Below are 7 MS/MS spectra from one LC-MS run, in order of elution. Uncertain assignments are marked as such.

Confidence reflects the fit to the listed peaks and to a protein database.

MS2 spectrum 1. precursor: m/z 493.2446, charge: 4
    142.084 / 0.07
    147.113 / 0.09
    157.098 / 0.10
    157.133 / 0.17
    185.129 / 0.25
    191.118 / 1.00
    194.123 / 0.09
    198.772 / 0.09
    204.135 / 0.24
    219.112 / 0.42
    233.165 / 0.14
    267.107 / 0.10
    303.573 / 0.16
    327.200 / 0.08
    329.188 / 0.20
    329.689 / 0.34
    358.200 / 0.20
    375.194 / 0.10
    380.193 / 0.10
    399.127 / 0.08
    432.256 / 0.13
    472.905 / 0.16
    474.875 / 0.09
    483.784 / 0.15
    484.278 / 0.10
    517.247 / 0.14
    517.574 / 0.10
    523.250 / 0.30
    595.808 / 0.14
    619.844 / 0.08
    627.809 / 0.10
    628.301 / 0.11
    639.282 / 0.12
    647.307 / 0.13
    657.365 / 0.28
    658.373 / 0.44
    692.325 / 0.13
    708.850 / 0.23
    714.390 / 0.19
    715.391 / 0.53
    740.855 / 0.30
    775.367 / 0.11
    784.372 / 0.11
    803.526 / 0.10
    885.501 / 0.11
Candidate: AFLASPEHM[+15.9949]NRPIN[+0.9840]GNGK
Posterior probability: 0.60
Competing matches: AFLASPEHM[+15.9949]NRPINGN[+0.9840]GK (0.20); AFLASPEHM[+15.9949]N[+0.9840]RPINGNGK (0.10); something unlisted (0.10)
The site of the modification is ambiguous.
Assigned peaks under the best match: 147.113 = y1, 191.118 = a2, 204.135 = y2, 219.112 = b2, 375.194 = y4, 523.250 = y14+++, 595.808 = y11-CH4SO++, 627.809 = y11++, 692.325 = y12++, 708.850 = y13-CH4SO++, 740.855 = y13++, 775.367 = y14-H2O++, 784.372 = y14++

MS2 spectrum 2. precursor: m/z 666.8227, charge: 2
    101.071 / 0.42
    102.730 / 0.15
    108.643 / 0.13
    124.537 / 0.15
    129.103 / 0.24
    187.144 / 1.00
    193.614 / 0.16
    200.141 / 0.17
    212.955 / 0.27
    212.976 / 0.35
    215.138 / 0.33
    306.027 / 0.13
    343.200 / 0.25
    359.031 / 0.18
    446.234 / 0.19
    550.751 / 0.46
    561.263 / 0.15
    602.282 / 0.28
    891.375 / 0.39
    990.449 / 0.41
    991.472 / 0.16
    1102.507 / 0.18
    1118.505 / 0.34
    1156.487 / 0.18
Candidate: TIQVDNTDAE[+14.0157]GR
Posterior probability: 0.40
Competing matches: something unlisted (0.60)
Assigned peaks: 101.071 = imm(Q), 187.144 = a2, 215.138 = b2, 343.200 = b3, 446.234 = y4, 550.751 = y10-H2O++, 561.263 = y5, 891.375 = y8, 990.449 = y9, 1118.505 = y10

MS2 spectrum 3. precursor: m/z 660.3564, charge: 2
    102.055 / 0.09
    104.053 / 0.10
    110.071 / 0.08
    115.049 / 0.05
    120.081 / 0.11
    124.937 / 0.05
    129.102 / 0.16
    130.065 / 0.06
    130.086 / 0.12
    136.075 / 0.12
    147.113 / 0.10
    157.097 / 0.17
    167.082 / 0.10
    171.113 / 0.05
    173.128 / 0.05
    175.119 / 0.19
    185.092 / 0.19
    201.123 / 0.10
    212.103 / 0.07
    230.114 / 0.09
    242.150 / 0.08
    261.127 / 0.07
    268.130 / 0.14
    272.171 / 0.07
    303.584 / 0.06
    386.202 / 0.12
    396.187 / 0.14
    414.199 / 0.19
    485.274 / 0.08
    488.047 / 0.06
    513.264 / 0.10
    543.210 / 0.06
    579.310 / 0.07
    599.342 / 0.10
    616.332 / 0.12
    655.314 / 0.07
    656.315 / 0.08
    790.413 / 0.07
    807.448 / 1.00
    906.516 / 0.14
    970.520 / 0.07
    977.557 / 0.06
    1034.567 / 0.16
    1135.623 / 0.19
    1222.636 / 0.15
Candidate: PSTGAVPFQFLR
Posterior probability: 0.99
Assigned peaks: 120.081 = imm(F), 157.097 = a2, 167.082 = b2-H2O, 171.113 = internal AV, 175.119 = y1, 185.092 = b2, 212.103 = internal TGA-H2O, 230.114 = internal TGA, 268.130 = b3-H2O, 386.202 = a5, 396.187 = b5-H2O, 414.199 = b5, 485.274 = a6, 513.264 = b6, 790.413 = y6-NH3, 807.448 = y6, 906.516 = y7, 977.557 = y8, 1034.567 = y9, 1135.623 = y10, 1222.636 = y11

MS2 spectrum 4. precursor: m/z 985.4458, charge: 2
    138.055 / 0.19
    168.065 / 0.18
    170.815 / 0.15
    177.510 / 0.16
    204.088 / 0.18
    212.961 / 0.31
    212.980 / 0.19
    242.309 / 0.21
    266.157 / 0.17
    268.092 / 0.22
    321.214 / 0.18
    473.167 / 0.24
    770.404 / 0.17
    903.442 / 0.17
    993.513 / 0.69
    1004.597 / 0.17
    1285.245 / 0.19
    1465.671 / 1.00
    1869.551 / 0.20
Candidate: EC[+71.0371]SIPEMDPYLNAYPR isolated at M+1
Posterior probability: 0.60
Competing matches: something unlisted (0.40)
Assigned peaks: 473.167 = internal PEMD, 993.513 = y8, 1465.671 = y12

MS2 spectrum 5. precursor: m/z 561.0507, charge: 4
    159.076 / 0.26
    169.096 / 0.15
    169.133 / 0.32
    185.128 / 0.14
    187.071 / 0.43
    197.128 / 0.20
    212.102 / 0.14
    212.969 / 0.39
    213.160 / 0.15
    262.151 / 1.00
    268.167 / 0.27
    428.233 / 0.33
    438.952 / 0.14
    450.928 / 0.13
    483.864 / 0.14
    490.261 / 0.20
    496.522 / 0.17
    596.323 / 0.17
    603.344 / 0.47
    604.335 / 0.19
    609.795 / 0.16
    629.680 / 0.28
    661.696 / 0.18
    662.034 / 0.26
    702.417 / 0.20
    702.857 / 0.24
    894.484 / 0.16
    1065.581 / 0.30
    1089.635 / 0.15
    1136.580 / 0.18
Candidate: ADAPVALVVHMAPEHVLLDSR isolated at M+1
Posterior probability: 0.90
Assigned peaks: 159.076 = a2, 169.096 = internal AP, 169.133 = internal PV-CO, 185.128 = internal AL, 187.071 = b2, 197.128 = internal PV, 213.160 = internal LV, 262.151 = y2, 268.167 = internal APV, 490.261 = y4, 596.323 = y16+++, 603.344 = y5, 661.696 = y18+++, 662.034 = y18+++ M+1, 702.417 = y6, 702.857 = y12++, 1065.581 = y9

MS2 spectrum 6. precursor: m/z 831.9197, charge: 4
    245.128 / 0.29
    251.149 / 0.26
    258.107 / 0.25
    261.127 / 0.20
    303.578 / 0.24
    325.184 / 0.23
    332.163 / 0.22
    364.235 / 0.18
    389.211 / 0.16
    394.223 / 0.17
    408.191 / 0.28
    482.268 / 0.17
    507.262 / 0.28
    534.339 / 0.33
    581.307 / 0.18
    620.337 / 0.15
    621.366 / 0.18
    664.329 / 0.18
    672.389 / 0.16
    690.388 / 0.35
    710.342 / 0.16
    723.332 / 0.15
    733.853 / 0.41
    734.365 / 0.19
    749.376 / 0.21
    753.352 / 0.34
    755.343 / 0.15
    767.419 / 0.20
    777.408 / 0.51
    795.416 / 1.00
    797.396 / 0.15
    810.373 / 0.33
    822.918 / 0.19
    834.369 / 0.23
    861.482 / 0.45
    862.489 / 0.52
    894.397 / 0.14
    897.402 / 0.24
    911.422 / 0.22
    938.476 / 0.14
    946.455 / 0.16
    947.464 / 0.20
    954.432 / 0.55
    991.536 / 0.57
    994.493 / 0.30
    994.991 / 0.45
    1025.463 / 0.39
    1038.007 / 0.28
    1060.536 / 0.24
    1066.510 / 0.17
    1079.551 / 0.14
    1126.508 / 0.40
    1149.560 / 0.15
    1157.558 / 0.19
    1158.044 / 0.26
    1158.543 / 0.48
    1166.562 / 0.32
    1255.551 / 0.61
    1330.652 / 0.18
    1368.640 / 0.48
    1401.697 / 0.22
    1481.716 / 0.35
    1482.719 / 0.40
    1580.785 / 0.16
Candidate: LHLGLSC[+71.0371]PVQESPFYVLIETAGSGPGHDAEK isolated at M+2
Posterior probability: 0.99
Assigned peaks: 245.128 = internal PF, 251.149 = b2, 258.107 = internal QE, 325.184 = internal PVQ, 364.235 = b3, 389.211 = b7-H2O++, 408.191 = internal PFY, 507.262 = internal PFYV, 534.339 = b5, 621.366 = b6, 753.352 = y7, 767.419 = a7, 777.408 = b7-H2O, 795.416 = b7, 810.373 = y8, 897.402 = y9, 954.432 = y10, 991.536 = b9, 994.493 = y19++, 994.991 = y19++ M+1, 1025.463 = y11, 1038.007 = y20++, 1126.508 = y12, 1157.558 = y22-H2O++, 1158.044 = y22-NH3++, 1158.543 = y22-NH3++ M+1, 1166.562 = y22++, 1255.551 = y13, 1368.640 = y14, 1481.716 = y15, 1482.719 = y15 M+1, 1580.785 = y16

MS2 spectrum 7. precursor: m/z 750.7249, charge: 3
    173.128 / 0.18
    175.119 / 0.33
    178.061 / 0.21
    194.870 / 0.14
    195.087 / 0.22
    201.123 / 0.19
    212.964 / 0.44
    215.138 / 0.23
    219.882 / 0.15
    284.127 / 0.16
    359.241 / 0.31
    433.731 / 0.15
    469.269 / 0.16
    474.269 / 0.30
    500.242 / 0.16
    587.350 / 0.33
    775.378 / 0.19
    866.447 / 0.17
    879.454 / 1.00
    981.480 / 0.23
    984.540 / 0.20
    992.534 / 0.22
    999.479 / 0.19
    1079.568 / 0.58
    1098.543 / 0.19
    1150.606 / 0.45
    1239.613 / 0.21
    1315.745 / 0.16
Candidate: DPGERFPLSVASIEYLDALR isolated at M+2
Posterior probability: 0.90
Assigned peaks: 173.128 = internal LS-CO, 175.119 = y1, 201.123 = internal LS, 359.241 = y3, 474.269 = y4, 500.242 = b9++, 587.350 = y5, 879.454 = y7, 981.480 = b9-H2O, 992.534 = y8, 999.479 = b9, 1079.568 = y9, 1098.543 = b10, 1150.606 = y10, 1239.613 = b12-NH3

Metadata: Sample species: Bos taurus. Experimental condition: strain: German Holstein; material: kidney cortex and medulla; medium: total mixed ration, 15% crude protein. Proteins were subjected to digestion with trypsin. Tandem mass spectra were obtained on Q Exactive HF.